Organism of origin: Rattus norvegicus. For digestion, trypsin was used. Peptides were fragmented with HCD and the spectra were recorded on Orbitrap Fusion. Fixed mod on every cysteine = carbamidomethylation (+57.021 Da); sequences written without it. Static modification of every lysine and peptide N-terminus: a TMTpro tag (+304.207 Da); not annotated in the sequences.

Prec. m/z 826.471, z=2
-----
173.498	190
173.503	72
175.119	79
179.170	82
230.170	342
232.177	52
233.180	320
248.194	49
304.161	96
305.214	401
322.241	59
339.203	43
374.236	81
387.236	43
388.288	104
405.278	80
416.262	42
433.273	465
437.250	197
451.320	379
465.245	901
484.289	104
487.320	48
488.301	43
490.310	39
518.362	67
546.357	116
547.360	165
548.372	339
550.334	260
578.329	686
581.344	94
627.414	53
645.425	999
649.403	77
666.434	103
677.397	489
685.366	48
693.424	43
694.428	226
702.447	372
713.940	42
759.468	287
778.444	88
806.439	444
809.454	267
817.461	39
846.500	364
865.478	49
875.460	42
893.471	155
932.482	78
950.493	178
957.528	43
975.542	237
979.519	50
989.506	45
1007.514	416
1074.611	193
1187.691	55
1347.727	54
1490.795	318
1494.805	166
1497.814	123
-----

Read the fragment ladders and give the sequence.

The 2+ precursor ion, m/z 826.471, has neutral mass 1650.927 Da.

y series, read from the C-terminus, beginning at water plus a proton (19.018):
y1 451.320: +432.302 = K(+304.21)
y2 548.372: +97.052 = P
y3 645.425: +97.053 = P
y4 702.447: +57.022 = G
y5 759.468: +57.021 = G
y6 846.500: +87.032 = S
y7 975.542: +129.042 = E
y8 1074.611: +99.069 = V
y9 1187.691: +113.080 = L/I
From the last y ion up to MH+: 464.24 = C(+57.02) with the terminal +304.21

With a proton (1.007) as the starting point, the b ladder from the N-terminus reads:
b1 465.245: +464.238 = C(+57.02) with the terminal +304.21
b2 578.329: +113.084 = L/I
b3 677.397: +99.068 = V
b4 806.439: +129.042 = E
b5 893.471: +87.032 = S
b6 950.493: +57.022 = G
b7 1007.514: +57.021 = G
Beyond the last b ion, up to the whole peptide (MH+, less water): 626.41 = a gap of unknown composition

CIVESGGPPK, calculated mass 1650.926 Da, is the peptide that was matched. The steps do not tell L from I, so the letters chosen there are not shown by the ladders.

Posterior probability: 99%
Fragment matches:
mz,ion
451.320,y1
548.372,y2
645.425,y3
702.447,y4
759.468,y5
846.500,y6
975.542,y7
1074.611,y8
1187.691,y9
465.245,b1
578.329,b2
677.397,b3
806.439,b4
893.471,b5
950.493,b6
1007.514,b7
627.414,y3-18
957.528,y7-18
875.460,b5-18
932.482,b6-18
989.506,b7-18
437.250,a1
550.334,a2
649.403,a3
778.444,a4
865.478,a5
979.519,a7
817.461,precursor-18^2
305.214,tag ion